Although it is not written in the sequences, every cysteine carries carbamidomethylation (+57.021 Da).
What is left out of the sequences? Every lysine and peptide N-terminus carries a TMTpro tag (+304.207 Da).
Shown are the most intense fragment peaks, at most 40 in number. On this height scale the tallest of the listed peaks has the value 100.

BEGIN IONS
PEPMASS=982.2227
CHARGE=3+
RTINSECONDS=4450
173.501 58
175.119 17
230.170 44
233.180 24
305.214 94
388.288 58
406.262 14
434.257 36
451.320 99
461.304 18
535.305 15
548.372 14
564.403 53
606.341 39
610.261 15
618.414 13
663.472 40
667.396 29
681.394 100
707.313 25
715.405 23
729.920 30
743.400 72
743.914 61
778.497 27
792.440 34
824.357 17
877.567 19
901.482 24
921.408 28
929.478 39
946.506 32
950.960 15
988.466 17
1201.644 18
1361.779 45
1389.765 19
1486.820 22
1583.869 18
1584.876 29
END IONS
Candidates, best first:
- ETAHWKPPPWNDVDVLK	confident
Molecular formula: C119[13C]21H213N27[15N]6O35
Calculated monoisotopic mass: 2943.6428 Da
Mass error: +1.2 ppm
Backbone bonds with an ion: 13 of 16
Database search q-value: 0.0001
Neutral mass: 2943.646 Da
Fragment ions:
* 451.320 = y1 +K
* 564.403 = y2 +L
* 663.472 = y3 +V
* 778.497 = y4 +D
* 877.567 = y5 +V
* 1389.765 = y9
* 1486.820 = y10 +P
* 743.914 = y10^2
* 1583.869 = y11 +P
* 792.440 = y11^2
* 434.257 = b1 +E
* 535.305 = b2 +T
* 606.341 = b3 +A
* 743.400 = b4 +H
* 929.478 = b5 +W
* 1361.779 = b6 +K
* 681.394 = b6^2
* 729.920 = b7^2 +P
* 406.262 = a1
* 715.405 = a4
* 901.482 = a5
* 610.261 = int PPWND
* 707.313 = int PPPWND
* 305.214 = whole tag
* 1584.876 = y11 13C

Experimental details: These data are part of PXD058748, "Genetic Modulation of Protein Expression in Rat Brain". Sample origin: Rattus norvegicus. The digest was prepared with trypsin. Peptides were fragmented with HCD and the spectra were recorded on Orbitrap Fusion.